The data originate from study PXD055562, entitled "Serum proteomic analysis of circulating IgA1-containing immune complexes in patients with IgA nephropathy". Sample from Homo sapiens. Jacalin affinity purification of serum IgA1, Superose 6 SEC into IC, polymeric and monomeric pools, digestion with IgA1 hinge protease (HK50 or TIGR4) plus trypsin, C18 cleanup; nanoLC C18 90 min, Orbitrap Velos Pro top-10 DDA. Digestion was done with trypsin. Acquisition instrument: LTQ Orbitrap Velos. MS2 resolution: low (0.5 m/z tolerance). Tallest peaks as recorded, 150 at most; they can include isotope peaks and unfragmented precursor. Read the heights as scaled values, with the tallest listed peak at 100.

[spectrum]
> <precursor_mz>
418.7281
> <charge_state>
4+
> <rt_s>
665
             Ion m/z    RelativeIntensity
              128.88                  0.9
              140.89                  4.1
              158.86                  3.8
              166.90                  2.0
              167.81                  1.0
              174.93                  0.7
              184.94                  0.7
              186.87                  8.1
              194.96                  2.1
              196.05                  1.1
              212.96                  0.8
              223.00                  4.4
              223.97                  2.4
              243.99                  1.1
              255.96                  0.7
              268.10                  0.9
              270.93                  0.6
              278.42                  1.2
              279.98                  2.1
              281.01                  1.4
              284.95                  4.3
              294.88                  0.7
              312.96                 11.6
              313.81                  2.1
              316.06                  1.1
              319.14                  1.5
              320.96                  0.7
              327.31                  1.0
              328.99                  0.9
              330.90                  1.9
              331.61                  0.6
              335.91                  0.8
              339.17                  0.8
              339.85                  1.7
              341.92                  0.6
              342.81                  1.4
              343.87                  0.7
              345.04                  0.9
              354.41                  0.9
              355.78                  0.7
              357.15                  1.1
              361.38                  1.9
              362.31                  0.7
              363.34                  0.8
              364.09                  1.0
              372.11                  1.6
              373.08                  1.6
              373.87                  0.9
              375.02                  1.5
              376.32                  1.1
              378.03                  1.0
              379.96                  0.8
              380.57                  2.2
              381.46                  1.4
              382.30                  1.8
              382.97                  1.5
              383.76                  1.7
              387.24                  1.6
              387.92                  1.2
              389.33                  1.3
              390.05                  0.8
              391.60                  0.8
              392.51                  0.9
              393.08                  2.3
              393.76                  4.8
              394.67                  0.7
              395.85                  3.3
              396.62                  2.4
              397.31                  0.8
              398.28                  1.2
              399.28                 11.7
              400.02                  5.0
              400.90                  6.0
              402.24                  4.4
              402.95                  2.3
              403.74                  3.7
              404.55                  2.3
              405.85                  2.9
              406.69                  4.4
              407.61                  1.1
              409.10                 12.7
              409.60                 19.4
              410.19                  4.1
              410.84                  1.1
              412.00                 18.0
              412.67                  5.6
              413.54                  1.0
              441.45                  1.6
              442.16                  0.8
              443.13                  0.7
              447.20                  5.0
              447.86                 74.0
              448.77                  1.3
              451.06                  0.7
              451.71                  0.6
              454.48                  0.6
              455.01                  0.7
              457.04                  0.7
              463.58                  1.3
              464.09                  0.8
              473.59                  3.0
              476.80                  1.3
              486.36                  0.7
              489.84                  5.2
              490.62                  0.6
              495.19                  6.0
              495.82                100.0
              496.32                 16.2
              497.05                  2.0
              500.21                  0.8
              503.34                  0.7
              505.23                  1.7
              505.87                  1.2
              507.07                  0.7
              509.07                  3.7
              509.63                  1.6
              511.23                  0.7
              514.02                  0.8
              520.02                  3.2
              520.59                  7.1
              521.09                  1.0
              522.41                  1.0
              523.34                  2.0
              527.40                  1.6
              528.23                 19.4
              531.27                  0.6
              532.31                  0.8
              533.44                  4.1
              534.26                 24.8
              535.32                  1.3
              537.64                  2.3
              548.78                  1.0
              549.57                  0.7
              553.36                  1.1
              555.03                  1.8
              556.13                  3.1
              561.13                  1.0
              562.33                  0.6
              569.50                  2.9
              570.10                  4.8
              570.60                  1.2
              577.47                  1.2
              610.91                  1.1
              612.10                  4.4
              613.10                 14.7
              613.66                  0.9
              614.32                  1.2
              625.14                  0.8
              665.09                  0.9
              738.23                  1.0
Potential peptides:
1. SFHALVAARTGETGVR | 0.45
Interpreted peaks:
b3^2	186.87
b8^2	399.28
b13^3	447.86
b10^2 or a5	528.23